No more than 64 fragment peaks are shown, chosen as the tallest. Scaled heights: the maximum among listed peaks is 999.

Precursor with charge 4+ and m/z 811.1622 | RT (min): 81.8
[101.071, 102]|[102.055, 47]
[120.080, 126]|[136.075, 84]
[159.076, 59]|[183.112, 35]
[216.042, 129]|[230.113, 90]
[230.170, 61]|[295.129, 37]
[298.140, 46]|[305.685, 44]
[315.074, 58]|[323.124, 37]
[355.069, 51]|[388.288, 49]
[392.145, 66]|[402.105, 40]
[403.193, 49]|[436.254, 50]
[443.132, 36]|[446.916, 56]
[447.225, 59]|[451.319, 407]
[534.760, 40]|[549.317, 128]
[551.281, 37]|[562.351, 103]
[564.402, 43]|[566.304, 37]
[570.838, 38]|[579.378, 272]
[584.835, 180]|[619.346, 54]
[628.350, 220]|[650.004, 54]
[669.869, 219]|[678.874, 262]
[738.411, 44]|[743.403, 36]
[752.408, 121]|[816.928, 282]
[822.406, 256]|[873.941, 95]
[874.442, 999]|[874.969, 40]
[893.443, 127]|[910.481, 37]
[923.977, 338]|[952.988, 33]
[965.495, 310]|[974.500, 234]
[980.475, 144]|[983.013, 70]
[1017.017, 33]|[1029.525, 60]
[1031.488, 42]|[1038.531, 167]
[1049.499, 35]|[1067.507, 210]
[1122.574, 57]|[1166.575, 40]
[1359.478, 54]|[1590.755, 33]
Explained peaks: 451.319 y1 +K(tmtpro), 579.378 y2 +Q, 822.406 y3 +Y(ph), 893.443 y4 +A, 447.225 y4²⁺, 980.475 y5 +S, 1067.507 y6 +S, 1166.575 y7 +V, 436.254 b1 +(tmtpro)-M, 551.281 b2 +D, 549.317 b4²⁺ +K(tmtpro)N, 584.835 b5²⁺ +A, 628.350 b6²⁺ +S, 678.874 b7²⁺ +T, 752.408 b8²⁺ +F, 816.928 b9²⁺ +E, 874.442 b10²⁺ +D, 923.977 b11²⁺ +V, 974.500 b12²⁺ +T, 1038.531 b13²⁺ +Q, 562.351 y2-NH3, 403.193 y3-NH3²⁺, 1049.499 y6-H2O, 619.346 b6-H2O²⁺, 669.869 b7-H2O²⁺, 743.403 b8-H2O²⁺, 965.495 b12-H2O²⁺, 1029.525 b13-H2O²⁺, 1122.574 b15-H2O²⁺, 159.076 internal-AS, 230.113 internal-TQ, 315.074 internal-AY(ph), 392.145 internal-FED, 402.105 internal-SAY(ph), 443.132 internal-AY(ph)Q, 101.071 imm Q, 102.055 imm E, 120.080 imm F, 136.075 imm Y, 216.042 imm Y(ph)
Best hit: (tmtpro)-MDK(tmtpro)NASTFEDVTQVSSAY(ph)QK(tmtpro)
Confidence: almost certain, 99%
Chemical formula: C119[13C]21H225N28[15N]6O48PS
Error: +0.0 ppm
Cleavages seen: 18 of 19
Species: Homo sapiens
Order taken from the database: K3-N4

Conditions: Sample from Homo sapiens. Experimental condition: strain: SU.86.86; material: pancreatic cancer cells. Proteolysis was carried out with trypsin. Acquisition: HCD on Orbitrap Exploris 480.